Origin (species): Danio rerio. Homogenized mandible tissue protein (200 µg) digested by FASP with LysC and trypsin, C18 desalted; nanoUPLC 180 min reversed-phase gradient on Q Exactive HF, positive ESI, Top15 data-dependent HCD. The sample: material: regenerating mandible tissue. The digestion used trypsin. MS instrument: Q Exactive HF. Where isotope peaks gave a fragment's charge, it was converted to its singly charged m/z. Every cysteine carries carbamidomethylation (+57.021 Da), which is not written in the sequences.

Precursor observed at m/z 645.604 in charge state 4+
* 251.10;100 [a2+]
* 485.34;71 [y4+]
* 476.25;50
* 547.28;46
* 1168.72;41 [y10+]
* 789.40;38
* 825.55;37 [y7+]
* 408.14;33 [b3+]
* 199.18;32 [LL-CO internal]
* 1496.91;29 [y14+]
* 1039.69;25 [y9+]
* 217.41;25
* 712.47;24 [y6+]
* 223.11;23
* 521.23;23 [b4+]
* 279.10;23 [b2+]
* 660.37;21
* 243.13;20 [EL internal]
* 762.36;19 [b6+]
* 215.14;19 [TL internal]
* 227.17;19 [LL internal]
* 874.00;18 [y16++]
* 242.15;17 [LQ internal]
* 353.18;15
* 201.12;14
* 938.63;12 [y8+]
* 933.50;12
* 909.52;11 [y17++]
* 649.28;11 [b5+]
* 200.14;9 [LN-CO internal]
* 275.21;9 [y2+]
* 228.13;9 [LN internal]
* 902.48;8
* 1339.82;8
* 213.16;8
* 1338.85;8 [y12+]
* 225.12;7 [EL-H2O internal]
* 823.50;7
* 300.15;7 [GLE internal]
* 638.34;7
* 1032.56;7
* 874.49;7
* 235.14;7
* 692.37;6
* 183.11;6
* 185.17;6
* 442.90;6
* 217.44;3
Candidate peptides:
1) DYELQLASYSAGLETLLNIPIKK (confident)
Elemental formula: C118H191N27O37
Calculated monoisotopic mass: 2578.3894 Da
Explained intensity: 66%
Bonds covered: 15 of 22
Protein: Desmoplakin-A (dspa, A0A8M2BID5)
Measured neutral mass: 2578.387 Da